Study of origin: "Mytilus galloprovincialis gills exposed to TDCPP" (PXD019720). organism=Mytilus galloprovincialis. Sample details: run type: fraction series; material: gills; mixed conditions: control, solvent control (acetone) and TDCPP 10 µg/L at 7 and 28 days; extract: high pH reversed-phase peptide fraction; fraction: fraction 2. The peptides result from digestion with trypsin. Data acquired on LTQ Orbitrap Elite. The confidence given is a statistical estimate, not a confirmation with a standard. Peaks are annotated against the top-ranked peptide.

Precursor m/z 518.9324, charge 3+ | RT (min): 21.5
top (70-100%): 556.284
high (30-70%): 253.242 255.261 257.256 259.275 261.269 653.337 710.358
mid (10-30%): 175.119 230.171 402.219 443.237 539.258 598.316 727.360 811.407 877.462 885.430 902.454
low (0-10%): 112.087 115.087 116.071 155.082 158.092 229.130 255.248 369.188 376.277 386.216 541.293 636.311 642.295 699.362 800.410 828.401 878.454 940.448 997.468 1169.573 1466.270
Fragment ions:
m/z 175.12: y1 +R
m/z 386.22: y4 +PGG
m/z 443.24: y5 +G
m/z 556.28: y6 +P[+15.9949]
m/z 653.34: y7 +P
m/z 710.36: y8 +G
m/z 811.41: y9 +T
m/z 940.45: y10 +E
m/z 997.47: y11 +G
m/z 402.22: b2 +[+229.1629]-GD
m/z 902.45: b7
m/z 1169.57: b10 +PP[+15.9949]G
m/z 158.09: y1-NH3
m/z 369.19: y4-NH3
m/z 539.26: y6-NH3
m/z 636.31: y7-NH3
m/z 541.29: b3-NH3
m/z 598.32: b4-NH3
m/z 727.36: b5-NH3
m/z 828.40: b6-NH3
m/z 885.43: b7-NH3
m/z 155.08: internal GP
m/z 112.09: immonium R-NH3
m/z 230.17: whole tag
Suggested sequence: [+229.1629]-GDRGETGPP[+15.9949]GPGGR, probable, 90%
Modifications: a TMT 6/10/11-plex tag on the N-terminus and oxidation on P9; Theoretical neutral mass: 1553.7749 Da; Error: +0.3 ppm; Explained intensity: 62%; Backbone bonds with an ion: 10 of 13; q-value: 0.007; Source protein: Collagen, type I, alpha (MGAL_10B045976, A0A8B6F890); Position in protein: 320-333; Taxon: Mytilus galloprovincialis; Order not shown by the fragments: G1-D2, P11-G13